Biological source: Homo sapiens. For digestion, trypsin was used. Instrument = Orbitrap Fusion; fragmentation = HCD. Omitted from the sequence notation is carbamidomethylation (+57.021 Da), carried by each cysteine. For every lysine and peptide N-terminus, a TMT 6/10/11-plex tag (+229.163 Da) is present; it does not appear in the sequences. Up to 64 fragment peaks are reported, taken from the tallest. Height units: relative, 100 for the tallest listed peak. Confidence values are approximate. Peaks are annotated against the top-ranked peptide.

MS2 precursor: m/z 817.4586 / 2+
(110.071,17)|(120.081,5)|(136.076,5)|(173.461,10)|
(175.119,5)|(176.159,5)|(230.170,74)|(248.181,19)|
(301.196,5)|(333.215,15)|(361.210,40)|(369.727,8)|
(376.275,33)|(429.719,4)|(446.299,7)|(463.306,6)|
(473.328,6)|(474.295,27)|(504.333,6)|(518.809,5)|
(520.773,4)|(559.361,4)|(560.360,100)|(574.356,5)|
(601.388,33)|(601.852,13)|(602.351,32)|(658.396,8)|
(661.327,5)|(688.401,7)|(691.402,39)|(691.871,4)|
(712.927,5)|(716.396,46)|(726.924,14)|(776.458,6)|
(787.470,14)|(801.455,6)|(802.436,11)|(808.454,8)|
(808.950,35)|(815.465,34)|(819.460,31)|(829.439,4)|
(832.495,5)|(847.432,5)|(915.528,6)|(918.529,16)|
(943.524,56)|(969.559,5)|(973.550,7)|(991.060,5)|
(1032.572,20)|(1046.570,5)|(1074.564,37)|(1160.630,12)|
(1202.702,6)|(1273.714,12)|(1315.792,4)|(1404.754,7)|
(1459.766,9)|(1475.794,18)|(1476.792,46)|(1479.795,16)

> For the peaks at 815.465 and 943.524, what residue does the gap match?
The peaks are 128.059 apart, matching glutamine (Q) with residue mass 128.059.

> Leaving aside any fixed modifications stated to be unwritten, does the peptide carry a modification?
No.

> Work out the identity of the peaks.
y1 +K at 376.275, y2 +S at 463.306, y3 +P at 560.360, y4 +M at 691.402, y5 +Q at 819.460, y6 +V at 918.529, y7 +N at 1032.572, y8 +Q at 1160.630, y9 +L at 1273.714, b1 +M at 361.210, b2 +L at 474.295, b3 +Q at 602.351, b4 +N at 716.396, b5 +V at 815.465, b6 +Q at 943.524, b7 +M at 1074.564, y5-18 at 801.455, y5-17 at 802.436, a1 at 333.215, a2 at 446.299, a3 at 574.356, a4 at 688.401, a5 at 787.470, a6 at 915.528, a7 at 1046.570, p-18^2+ at 808.454, p-17^2+ at 808.950, intact tag at 230.170

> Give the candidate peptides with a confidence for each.
#1 MLQNVQMPSK - fairly high

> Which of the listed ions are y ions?
y1, y2, y3, y4, y5, y6, y7, y8 and y9.

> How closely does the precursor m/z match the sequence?
The theoretical value, m/z 817.4621, yields a relative error of -4.3 ppm.